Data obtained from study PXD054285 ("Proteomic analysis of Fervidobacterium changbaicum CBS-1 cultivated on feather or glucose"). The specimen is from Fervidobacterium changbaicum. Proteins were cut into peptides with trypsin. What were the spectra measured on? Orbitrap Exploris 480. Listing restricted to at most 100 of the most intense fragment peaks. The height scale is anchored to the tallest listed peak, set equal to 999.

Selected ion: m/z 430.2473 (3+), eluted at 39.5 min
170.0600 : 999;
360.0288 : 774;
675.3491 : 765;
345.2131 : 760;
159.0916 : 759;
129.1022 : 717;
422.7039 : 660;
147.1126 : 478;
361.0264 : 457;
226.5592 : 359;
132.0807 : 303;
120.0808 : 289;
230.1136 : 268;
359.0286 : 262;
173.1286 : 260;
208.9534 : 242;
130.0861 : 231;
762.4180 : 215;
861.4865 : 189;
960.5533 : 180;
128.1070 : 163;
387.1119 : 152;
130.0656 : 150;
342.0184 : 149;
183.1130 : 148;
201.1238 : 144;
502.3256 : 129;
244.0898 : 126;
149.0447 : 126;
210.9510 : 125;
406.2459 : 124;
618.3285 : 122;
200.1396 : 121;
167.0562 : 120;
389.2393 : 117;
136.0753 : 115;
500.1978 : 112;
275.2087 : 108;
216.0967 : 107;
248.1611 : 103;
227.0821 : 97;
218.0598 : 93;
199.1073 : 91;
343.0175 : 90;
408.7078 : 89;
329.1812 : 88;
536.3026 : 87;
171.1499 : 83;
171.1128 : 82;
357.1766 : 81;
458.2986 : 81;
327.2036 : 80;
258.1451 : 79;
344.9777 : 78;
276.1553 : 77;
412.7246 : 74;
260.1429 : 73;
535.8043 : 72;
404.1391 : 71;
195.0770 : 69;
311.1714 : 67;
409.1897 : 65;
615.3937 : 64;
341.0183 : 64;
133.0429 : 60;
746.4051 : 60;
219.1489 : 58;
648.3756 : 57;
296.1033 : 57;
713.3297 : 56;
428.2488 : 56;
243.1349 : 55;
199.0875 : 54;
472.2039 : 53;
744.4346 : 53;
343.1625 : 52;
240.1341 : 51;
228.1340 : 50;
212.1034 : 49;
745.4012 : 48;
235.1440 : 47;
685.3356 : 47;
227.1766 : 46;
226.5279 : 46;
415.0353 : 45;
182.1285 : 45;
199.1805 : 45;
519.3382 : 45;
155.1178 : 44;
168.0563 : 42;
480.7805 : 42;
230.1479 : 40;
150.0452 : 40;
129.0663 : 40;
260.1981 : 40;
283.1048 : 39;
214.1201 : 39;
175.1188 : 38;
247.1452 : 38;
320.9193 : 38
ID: VTQVVNEIMKK
Chance of being right: 99%
Molecular formula: C56H101N15O17S
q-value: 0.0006
Protein match: RND transporter (CBS1_00335, A0ABX5QPI9)
Residues: 498-508
Taxon: Fervidobacterium changbaicum
Observed mass: 1287.720 Da
Order not shown by the fragments: V1-T2
Labelled peaks: {"147.1126": "y1", "275.2087": "y2", "406.2459": "y3", "519.3382": "y4", "648.3756": "y5", "762.4180": "y6", "861.4865": "y7", "960.5533": "y8", "480.7805": "y8^2", "201.1238": "b2", "329.1812": "b3", "428.2488": "b4", "129.1022": "y1-18", "130.0861": "y1-17", "535.8043": "y9-18^2", "536.3026": "y9-17^2", "183.1130": "b2-18", "311.1714": "b3-18", "173.1286": "a2"}